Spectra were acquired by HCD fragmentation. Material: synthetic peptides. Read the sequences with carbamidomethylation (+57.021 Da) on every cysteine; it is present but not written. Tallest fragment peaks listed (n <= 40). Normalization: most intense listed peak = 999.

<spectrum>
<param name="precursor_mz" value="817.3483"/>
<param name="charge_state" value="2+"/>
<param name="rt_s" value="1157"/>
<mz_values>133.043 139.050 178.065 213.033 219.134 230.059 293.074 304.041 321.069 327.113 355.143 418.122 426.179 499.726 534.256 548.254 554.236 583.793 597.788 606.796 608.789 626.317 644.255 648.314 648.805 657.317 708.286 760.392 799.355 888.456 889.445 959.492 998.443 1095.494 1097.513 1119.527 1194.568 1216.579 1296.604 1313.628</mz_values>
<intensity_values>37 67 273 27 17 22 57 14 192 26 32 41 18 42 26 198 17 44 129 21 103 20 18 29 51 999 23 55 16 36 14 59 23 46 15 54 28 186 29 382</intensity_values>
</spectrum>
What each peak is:
* 219.134 = y2 +VT
* 760.392 = y7
* 888.456 = y8 +Q
* 959.492 = y9 +A
* 1119.527 = y10 +C
* 1216.579 = y11 +P
* 608.789 = y11++
* 1313.628 = y12 +P
* 657.317 = y12++
* 321.069 = b2 +CC
* 418.122 = b3 +P
* 644.255 = b11++
* 708.286 = b12++ +Q
* 1296.604 = y12-NH3
* 648.314 = y12-H2O++
* 648.805 = y12-NH3++
* 133.043 = a1
* 293.074 = a2
* 355.143 = int(CPP)
* 426.179 = int(PPCA)
* 554.236 = int(PPCAQ)
Candidates, best first: {"CCPPCAQGREAQVT": "very high, 99%"}
PTMs: only the fixed ones | Chemical formula: C63H104N22O23S3 | Monoisotopic mass: 1632.6807 Da | Mass error: +0.8 ppm | Bond coverage: 8 of 13 | Measured neutral mass: 1632.682 Da | Residues whose order the peaks leave open: G8-A11, V13-T14